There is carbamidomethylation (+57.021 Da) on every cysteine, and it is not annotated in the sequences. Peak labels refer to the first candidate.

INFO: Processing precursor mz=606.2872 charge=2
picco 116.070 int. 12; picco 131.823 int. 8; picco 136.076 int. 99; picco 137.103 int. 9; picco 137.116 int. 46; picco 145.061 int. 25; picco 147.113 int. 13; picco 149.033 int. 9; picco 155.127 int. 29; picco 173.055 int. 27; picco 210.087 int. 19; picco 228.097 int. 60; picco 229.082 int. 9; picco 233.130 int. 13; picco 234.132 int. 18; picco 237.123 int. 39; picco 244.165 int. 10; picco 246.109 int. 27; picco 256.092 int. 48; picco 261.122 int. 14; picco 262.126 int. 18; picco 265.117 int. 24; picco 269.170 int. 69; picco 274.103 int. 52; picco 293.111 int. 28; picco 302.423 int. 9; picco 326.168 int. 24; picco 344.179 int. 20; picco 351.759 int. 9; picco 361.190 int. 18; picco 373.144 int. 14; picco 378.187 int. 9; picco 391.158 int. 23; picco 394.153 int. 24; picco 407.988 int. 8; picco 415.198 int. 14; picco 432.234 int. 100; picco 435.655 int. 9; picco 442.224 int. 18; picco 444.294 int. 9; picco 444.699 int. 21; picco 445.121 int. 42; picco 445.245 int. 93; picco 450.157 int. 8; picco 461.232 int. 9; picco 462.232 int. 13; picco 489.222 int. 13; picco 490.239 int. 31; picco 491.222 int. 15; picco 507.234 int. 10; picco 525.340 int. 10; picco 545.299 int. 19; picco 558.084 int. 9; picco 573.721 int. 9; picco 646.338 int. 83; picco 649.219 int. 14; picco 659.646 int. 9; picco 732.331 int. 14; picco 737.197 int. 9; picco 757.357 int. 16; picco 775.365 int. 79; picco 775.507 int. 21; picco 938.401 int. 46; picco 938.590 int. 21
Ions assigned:
ion	m/z
y(1) +K[Label:13C(6)15N(2)]	155.127
y(2) +N	269.170
y(3) +Y	432.234
b(2) +DG	173.055
b(3) +T	274.103
y(1)-H2O	137.116
b(3)-H2O	256.092
a(2)	145.061
a(3)	246.109
int(ETI-H2O)	326.168
int(ETI)	344.179
imm Y	136.076
Rank 1: DGTYETIYNK[Label:13C(6)15N(2)]
Estimated probability: 99%
Elemental formula: C47[13C]6H78N10[15N]2O20
Calculated monoisotopic mass: 1210.5597 Da
Cleavages seen: 5 of 9
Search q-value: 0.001
Source protein: Putative ABC transporter arginine-binding protein 2 (artI, P30859)
Location: 230-239

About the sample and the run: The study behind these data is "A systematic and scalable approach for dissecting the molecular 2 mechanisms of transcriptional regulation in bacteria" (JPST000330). Sample organism: Escherichia coli. The study combines massively parallel reporter assays, DNA affinity chromatography with SILAC mass spectrometry, and information-theoretic modelling to dissect bacterial promoters in Escherichia coli. Promoter DNA regions, such as those of dgoR and purT, are used as baits to identify the transcription factors that bind them, with scrambled DNA as a control. Peptides were generated by digestion with trypsin. The instrument in this experiment was LTQ Orbitrap Elite; ions were fragmented by HCD.